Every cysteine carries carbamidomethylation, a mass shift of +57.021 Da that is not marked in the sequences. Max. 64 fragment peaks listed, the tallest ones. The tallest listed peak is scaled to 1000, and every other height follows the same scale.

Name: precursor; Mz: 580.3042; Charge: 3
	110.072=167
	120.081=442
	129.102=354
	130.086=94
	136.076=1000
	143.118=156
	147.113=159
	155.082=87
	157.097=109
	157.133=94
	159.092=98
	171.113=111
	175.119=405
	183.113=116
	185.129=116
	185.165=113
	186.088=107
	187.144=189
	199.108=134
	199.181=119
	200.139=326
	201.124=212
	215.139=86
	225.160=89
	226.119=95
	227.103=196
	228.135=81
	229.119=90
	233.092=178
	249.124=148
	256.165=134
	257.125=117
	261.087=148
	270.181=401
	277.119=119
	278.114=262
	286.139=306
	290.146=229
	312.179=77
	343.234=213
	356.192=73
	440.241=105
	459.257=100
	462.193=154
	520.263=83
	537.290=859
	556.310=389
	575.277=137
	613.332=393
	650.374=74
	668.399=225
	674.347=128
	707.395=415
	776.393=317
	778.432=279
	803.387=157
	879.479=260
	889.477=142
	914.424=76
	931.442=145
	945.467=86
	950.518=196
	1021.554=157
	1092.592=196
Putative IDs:
  YNNAAIAAATAGLPQHR [99%]
Modified residues: none
Calculated mass: 1737.8911 Da
Bonds covered: 12 of 16
Source protein: SFRICE_019123 (LOC118273956, A0A2H1WQ65)
Species: Spodoptera frugiperda
Neutral mass: 1737.891 Da
Order taken from the database: Y1-N2, N3-I6
Matched peaks:
| m/z | ion |
|---|---|
| 110.072 | immonium H |
| 136.076 | immonium Y |
| 175.119 | y1 |
| 256.165 | internal AAI |
| 257.125 | internal NAA |
| 261.087 | b2-NH3 |
| 278.114 | b2 |
| 312.179 | y2 |
| 440.241 | y3 |
| 520.263 | y4-NH3 |
| 537.290 | y4 |
| 650.374 | y5 |
| 707.395 | y6 |
| 778.432 | y7 |
| 879.479 | y8 |
| 950.518 | y9 |
| 1021.554 | y10 |
| 1092.592 | y11 |

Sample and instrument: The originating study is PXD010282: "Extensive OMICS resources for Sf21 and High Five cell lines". The study's record names Spodoptera frugiperda and Trichoplusia ni. Experimental condition: strain: Sf21; material: cells; extract: tryptic peptides, high pH reversed-phase prefractionated; method: MaxQuant Andromeda peak list, HCD FTMS. enzyme=trypsin. Note that fragments of known charge are reported as if singly charged.